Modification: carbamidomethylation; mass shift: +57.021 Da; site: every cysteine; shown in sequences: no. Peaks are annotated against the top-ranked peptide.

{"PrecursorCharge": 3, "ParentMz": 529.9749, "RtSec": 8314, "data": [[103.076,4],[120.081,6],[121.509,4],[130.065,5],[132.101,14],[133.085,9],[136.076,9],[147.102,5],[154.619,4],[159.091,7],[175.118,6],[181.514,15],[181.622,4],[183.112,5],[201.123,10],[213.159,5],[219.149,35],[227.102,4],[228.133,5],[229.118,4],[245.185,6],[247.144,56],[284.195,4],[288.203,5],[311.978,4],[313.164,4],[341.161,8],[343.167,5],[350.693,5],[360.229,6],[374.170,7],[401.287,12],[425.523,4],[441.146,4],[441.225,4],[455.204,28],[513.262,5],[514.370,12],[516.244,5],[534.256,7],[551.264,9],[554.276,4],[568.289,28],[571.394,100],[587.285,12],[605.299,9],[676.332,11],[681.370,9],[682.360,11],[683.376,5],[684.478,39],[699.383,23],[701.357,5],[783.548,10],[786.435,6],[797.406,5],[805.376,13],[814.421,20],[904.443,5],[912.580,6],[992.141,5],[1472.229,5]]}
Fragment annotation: 175.12 (y1 +R); 288.20 (y2 +L); 401.29 (y3 +I); 514.37 (y4 +L); 571.39 (y5 +G); 684.48 (y6 +L); 783.55 (y7 +V); 912.58 (y8 +E); 229.12 (b2 +EV); 534.26 (b5 +YAA); 605.30 (b6 +A); 676.33 (b7 +A); 805.38 (b8 +E); 904.44 (b9 +V); 374.17 (b3-H2O); 516.24 (b5-H2O); 587.29 (b6-H2O); 201.12 (a2); 213.16 (internal-VL); 284.20 (internal-LGL); 136.08 (imm(Y))
ID: EVYAAAAEVLGLILR [secure, 99%]
Molecular formula: C73H122N18O21
Precursor error: -0.2 ppm
Cleavages seen: 11 of 14
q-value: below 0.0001
Source protein: DNA-dependent protein kinase catalytic subunit (PRKDC, P78527)
Position in protein: 2314-2328
Stretches of unproven order: E1-V2, Y3-A5

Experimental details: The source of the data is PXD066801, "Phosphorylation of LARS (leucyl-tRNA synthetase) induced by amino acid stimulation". Sample organism: Homo sapiens. Recorded for this sample: strain: HEK293T; material: cells; genotype: overexpression of FLAG-tagged LARS; extract: anti-FLAG affinity purification, in-gel digest of LARS band. Digest: trypsin. Acquired on Orbitrap Eclipse.